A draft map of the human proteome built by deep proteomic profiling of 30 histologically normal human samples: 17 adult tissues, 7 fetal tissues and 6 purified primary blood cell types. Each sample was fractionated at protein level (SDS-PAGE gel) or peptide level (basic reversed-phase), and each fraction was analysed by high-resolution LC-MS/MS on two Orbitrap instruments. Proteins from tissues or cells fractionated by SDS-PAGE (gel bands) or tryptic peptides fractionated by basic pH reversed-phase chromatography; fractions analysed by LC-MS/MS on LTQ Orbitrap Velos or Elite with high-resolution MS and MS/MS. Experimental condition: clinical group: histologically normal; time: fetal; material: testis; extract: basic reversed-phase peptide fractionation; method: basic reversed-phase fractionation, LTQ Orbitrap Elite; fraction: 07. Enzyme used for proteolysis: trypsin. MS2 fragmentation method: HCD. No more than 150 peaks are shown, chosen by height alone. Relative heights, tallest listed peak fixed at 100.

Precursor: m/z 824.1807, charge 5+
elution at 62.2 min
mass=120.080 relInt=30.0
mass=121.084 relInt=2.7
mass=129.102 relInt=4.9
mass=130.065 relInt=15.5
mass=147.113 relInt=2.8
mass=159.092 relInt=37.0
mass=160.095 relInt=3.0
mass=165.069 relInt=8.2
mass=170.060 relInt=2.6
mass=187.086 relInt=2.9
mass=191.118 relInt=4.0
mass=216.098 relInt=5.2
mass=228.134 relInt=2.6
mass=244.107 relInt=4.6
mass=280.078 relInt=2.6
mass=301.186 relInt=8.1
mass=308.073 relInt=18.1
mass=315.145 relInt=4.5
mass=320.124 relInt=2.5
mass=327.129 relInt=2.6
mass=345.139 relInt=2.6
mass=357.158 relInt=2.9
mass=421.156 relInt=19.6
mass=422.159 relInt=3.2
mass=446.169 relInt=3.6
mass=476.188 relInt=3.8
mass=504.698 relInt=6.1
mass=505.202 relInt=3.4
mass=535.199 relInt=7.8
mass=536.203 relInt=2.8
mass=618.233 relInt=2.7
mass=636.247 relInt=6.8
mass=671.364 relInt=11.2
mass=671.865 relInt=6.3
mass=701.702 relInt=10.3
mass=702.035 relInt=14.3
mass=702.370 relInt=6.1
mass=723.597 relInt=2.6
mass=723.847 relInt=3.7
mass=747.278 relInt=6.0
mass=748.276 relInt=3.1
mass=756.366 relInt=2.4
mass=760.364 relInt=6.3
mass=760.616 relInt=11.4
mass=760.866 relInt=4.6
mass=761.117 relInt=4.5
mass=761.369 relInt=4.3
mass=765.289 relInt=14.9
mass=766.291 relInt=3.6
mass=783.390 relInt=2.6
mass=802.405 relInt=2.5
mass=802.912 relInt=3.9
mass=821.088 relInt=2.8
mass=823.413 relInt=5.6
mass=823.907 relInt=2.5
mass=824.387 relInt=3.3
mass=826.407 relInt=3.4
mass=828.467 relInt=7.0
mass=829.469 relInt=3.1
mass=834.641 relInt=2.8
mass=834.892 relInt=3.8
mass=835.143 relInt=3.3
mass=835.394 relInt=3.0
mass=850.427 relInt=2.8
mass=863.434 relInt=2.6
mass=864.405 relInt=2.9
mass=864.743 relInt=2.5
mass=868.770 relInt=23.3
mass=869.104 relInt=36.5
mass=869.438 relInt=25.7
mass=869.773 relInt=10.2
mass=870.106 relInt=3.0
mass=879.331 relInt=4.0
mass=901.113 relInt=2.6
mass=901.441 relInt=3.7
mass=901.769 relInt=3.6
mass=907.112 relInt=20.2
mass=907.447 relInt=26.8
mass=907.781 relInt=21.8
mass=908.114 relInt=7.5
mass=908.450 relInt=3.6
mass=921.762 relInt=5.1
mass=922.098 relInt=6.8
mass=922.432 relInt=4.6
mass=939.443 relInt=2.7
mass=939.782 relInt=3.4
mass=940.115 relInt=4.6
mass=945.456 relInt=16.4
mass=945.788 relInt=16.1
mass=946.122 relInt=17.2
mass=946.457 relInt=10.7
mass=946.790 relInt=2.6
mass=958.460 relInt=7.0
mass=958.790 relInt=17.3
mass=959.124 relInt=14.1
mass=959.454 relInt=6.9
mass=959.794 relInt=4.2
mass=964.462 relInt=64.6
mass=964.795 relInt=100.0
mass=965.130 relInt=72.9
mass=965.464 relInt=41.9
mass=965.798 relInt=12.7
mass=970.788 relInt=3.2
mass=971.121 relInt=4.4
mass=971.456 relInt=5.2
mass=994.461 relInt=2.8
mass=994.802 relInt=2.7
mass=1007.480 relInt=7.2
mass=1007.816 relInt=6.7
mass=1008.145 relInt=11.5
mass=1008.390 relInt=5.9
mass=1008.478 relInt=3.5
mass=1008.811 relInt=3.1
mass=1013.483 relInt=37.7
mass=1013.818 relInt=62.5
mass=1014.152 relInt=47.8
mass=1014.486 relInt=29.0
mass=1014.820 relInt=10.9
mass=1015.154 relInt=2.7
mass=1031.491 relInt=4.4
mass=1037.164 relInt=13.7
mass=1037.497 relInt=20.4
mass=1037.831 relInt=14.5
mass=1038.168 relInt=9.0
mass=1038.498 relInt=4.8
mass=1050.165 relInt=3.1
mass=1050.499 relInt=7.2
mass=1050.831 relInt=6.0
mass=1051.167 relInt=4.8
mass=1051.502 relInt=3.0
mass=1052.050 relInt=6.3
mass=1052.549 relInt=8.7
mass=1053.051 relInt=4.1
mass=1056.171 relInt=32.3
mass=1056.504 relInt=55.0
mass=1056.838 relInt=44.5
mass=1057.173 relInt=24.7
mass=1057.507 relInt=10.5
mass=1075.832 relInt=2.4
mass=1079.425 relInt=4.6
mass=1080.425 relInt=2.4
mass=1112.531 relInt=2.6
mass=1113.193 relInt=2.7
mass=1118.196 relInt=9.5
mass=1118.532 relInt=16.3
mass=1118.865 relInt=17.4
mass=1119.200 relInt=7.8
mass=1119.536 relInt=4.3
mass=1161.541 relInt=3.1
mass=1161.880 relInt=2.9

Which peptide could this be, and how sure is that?
- M(+15.99)C(+57.02)INTEWGAFGDDGSLEDIRTEFDREIDRGSLNPGK | 99%

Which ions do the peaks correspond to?
120.080 immonium F, 121.084 immonium F isotope, 129.102 y1-H2O, 147.113 y1, 159.092 immonium W, 160.095 immonium W isotope, 216.098 internal-NT, 228.134 internal-IN, 244.107 internal-WG, 280.078 a2, 301.186 y3, 308.073 b2, 315.145 internal-WGA, 320.124 internal-FGD, 327.129 internal-NTE-H2O, 345.139 internal-NTE, 357.158 b3-CH4SO, 421.156 b3, 422.159 b3 isotope, 535.199 b4, 536.203 b4 isotope, 618.233 b5-H2O, 636.247 b5, 671.364 y12^2+, 671.865 y12^2+ isotope, 701.702 y18^3+, 702.035 y18^3+ isotope, 702.370 y18^3+ 2nd isotope, 747.278 b6-H2O, 748.276 b6-H2O isotope, 765.289 b6, 766.291 b6 isotope, 802.405 y14^2+, 802.912 y14^2+ isotope, 828.467 y8, 829.469 y8 isotope, 868.770 y23^3+, 869.104 y23^3+ isotope, 869.438 y23^3+ 2nd isotope, 869.773 y23^3+ 3rd isotope, 907.112 y24^3+, 907.447 y24^3+ isotope, 907.781 y24^3+ 2nd isotope, 908.114 y24^3+ 3rd isotope, 945.456 y25^3+, 945.788 y25^3+ isotope, 946.122 y25^3+ 2nd isotope, 946.457 y25^3+ 3rd isotope, 964.462 y26^3+, 964.795 y26^3+ isotope, 965.130 y26^3+ 2nd isotope, 965.464 y26^3+ 3rd isotope, 1008.390 b8, 1013.483 y27^3+, 1013.818 y27^3+ isotope, 1014.152 y27^3+ 2nd isotope, 1014.486 y27^3+ 3rd isotope, 1037.164 y28^3+, 1037.497 y28^3+ isotope, 1037.831 y28^3+ 2nd isotope, 1038.168 y28^3+ 3rd isotope, 1052.050 y18^2+, 1052.549 y18^2+ isotope, 1053.051 y18^2+ 2nd isotope, 1056.171 y29^3+, 1056.504 y29^3+ isotope, 1056.838 y29^3+ 2nd isotope, 1057.173 y29^3+ 3rd isotope, 1079.425 b9, 1080.425 b9 isotope, 1118.196 y30^3+, 1118.532 y30^3+ isotope, 1118.865 y30^3+ 2nd isotope, 1119.200 y30^3+ 3rd isotope

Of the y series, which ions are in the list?
y1, y3, y8, y12, y14, y18, y23, y24, y25, y26, y27, y28, y29 and y30.

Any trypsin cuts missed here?
The count is 3, after R20, R25 and R29.

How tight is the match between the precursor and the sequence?
Theoretical m/z = 824.1791, thus error = +2.0 ppm.